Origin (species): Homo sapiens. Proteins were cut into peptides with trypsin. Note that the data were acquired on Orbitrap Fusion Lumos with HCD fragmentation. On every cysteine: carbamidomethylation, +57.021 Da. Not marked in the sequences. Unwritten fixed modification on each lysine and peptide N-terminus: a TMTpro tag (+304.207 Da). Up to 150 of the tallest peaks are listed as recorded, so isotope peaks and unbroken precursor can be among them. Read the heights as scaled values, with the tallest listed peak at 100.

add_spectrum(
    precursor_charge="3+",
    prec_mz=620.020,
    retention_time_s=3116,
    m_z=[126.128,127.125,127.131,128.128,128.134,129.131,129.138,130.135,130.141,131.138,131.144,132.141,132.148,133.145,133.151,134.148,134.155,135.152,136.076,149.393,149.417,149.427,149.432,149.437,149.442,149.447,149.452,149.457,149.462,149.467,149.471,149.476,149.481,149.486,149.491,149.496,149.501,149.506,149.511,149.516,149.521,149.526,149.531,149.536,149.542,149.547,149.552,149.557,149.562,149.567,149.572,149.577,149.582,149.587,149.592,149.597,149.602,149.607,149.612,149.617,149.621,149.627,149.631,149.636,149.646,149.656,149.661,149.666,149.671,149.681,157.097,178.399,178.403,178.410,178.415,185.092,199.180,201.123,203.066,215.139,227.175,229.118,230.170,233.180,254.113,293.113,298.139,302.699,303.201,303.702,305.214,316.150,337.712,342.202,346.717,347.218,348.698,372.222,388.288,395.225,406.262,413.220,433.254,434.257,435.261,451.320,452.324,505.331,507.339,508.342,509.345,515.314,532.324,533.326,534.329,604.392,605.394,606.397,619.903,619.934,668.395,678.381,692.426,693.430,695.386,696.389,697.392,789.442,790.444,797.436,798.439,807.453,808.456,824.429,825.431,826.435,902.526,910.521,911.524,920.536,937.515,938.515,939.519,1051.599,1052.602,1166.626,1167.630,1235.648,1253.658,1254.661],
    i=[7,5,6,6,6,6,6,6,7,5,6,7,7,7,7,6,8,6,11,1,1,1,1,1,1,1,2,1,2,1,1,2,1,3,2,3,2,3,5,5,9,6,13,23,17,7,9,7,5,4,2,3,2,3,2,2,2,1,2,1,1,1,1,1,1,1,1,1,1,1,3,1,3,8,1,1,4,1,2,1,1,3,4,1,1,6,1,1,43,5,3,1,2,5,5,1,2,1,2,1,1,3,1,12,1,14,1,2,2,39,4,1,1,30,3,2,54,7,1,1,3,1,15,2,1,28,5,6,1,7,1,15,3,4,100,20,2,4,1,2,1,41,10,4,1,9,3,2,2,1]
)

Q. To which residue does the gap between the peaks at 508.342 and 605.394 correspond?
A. For a gap of 97.052, the match is proline (P), with residue mass 97.053.

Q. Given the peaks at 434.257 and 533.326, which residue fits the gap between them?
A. The spacing of 99.069 matches valine (V), whose residue mass is 99.068.

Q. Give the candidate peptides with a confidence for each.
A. EVYELLDSPGK
Confidence: near certain, 99%
Competing matches: n/a

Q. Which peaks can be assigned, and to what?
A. 825.431 (b4) | 605.394 (y3) | 303.201 (y3++) | 938.515 (b5) | 508.342 (y2) | 533.326 (b2) | 696.389 (b3) | 826.435 (b4 isotope) | 692.426 (y4) | 807.453 (y5) | 451.320 (y1) | 434.257 (b1) | 136.076 (imm Y) | 939.519 (b5 isotope) | 1166.626 (b7) | 134.155 (reporter) | 133.145 (reporter) | 133.151 (reporter) | 797.436 (a4) | 132.141 (reporter) | 132.148 (reporter) | 130.141 (reporter) | 606.397 (y3 isotope) | 126.128 (reporter) | 128.128 (reporter) | 134.148 (reporter) | 129.131 (reporter) | 135.152 (reporter) | 131.144 (reporter) | 129.138 (reporter) | 293.113 (internal-YE) | 130.135 (reporter) | 127.131 (reporter) | 789.442 (y5-H2O) | 128.134 (reporter) | 131.138 (reporter) | 127.125 (reporter) | 697.392 (b3 isotope) | 342.202 (internal-LLD) | 346.717 (y4++) | 303.702 (y3++ isotope) | 910.521 (a5) | 509.345 (y2 isotope) | 199.180 (internal-LL-CO) | 1051.599 (b6) | 534.329 (b2 isotope) | 305.214 (tag ion) | 229.118 (internal-LD) | 157.097 (internal-SP-CO) | 1167.630 (b7 isotope) | 808.456 (y5 isotope) | 668.395 (a3) | 203.066 (internal-DS) | 693.430 (y4 isotope) | 1253.658 (b8) | 337.712 (y4-H2O++) | 505.331 (a2) | 1235.648 (b8-H2O) | 902.526 (y6-H2O) | 920.536 (y6) | 316.150 (internal-LDS) | 227.175 (internal-LL) | 452.324 (y1 isotope) | 790.444 (y5-H2O isotope) | 395.225 (y5-H2O++) | 1052.602 (b6 isotope) | 911.524 (a5 isotope) | 406.262 (a1) | 798.439 (a4 isotope) | 201.123 (internal-LD-CO) | 347.218 (y4++ isotope) | 185.092 (internal-SP) | 678.381 (b3-H2O) | 515.314 (b2-H2O) | 1254.661 (b8 isotope) | 298.139 (internal-LDS-H2O) | 435.261 (b1 isotope)

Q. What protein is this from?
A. Bifunctional phosphoribosylaminoimidazole carboxylase/phosphoribosylaminoimidazole succinocarboxamide synthetase (PAICS, P22234), residues 20 to 30.

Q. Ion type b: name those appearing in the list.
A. b1, b2, b3, b4, b5, b6, b7 and b8.